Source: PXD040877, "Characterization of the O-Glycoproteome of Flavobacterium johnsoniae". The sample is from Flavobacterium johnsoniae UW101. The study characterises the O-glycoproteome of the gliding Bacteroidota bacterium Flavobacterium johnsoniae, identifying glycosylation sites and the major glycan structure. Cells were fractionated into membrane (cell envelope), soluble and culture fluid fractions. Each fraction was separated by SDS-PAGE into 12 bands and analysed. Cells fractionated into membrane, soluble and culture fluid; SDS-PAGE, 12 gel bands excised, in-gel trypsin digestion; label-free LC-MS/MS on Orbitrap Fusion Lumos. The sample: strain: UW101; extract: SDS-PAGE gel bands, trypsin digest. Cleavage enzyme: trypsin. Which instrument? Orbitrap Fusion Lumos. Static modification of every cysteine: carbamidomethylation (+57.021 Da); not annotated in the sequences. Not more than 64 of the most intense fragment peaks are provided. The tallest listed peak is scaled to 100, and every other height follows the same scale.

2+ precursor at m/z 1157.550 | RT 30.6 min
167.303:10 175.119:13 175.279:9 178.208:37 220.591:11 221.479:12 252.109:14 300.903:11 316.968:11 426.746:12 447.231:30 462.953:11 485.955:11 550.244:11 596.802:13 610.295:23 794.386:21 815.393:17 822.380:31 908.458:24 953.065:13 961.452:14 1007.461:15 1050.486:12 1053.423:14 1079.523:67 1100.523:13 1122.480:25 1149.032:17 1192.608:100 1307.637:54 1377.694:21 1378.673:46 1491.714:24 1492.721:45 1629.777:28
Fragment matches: 175.119 (y1), 447.231 (y4), 610.295 (y5), 908.458 (y8), 1079.523 (y10), 1192.608 (y11), 596.802 (y11^2), 1307.637 (y12), 1378.673 (y13), 1492.721 (y14), 1629.777 (y15), 815.393 (y15^2), 1050.486 (y19^2), 822.380 (b7), 1007.461 (b9), 1122.480 (b10), 794.386 (a7), 1149.032 (prec-17^2), 252.109 (HN internal)
Matches:
  LTGSYYHNAN[+0.9840]LGNANIYSANR, confident
Modifications: deamidation on N10; Elemental formula: C100H148N30O34; Explained intensity: 71%; Cleavages seen: 11 of 20; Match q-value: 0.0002; Protein's organism: Flavobacterium johnsoniae; Measured neutral mass: 2313.085 Da; Order not fixed by the main ion series: L1-T2, G3-Y6, G12-N13, A14-I16, S18-N20